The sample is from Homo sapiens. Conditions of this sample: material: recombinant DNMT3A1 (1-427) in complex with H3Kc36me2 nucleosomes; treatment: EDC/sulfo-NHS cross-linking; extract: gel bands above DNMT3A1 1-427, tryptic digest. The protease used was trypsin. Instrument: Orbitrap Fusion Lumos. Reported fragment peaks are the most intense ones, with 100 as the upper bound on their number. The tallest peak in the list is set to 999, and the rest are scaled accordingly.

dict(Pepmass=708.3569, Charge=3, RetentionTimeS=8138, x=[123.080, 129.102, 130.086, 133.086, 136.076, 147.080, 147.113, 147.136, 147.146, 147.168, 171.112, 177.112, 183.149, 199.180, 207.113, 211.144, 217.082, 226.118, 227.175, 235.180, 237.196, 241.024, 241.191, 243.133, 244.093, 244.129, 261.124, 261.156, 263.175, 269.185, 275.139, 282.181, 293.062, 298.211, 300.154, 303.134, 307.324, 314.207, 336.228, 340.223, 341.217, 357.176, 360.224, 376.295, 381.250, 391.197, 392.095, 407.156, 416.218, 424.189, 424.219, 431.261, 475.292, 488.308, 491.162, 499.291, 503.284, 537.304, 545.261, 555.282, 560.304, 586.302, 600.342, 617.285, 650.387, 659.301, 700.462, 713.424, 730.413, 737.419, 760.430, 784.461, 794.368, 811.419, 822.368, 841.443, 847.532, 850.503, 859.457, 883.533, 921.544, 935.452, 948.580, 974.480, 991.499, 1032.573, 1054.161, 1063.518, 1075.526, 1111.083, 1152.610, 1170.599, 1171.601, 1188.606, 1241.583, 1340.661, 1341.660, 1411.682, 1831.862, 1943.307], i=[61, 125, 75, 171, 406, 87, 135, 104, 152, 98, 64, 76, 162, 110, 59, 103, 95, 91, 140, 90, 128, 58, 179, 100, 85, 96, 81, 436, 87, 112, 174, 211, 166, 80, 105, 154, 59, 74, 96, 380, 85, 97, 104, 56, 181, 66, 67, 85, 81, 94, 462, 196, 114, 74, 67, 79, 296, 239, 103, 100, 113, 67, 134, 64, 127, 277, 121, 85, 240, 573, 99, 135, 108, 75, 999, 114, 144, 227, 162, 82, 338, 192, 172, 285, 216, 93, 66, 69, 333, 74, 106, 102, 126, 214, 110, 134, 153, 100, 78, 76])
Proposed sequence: (+26)-EFLENYLLTDEGLEAVNK
Probability correct: 90%
Calculated monoisotopic mass: 2122.0470 Da; Error: +0.9 ppm; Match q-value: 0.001; Protein match: Maltose/maltodextrin-binding periplasmic protein (malE, P0AEX9); Protein positions: 304-321; Stretches of unproven order: E1-F2, G12-L13
Peaks accounted for: 147.11 y1, 261.16 y2, 360.22 y3, 431.26 y4, 560.30 y5, 730.41 y7, 859.46 y8, 974.48 y9, 1075.53 y10, 1188.61 y11, 303.13 b2, 416.22 b3, 545.26 b4, 659.30 b5, 822.37 b6, 935.45 b7, 129.10 y1-H2O, 130.09 y1-NH3, 244.13 y2-NH3, 841.44 y8-H2O, 1170.60 y11-H2O, 275.14 a2, 794.37 a6, 300.15 internal EGL, 357.18 internal LEN, 391.20 internal NYL, 407.16 internal ENY, 136.08 imm. Y, 1171.60 y11-H2O isotope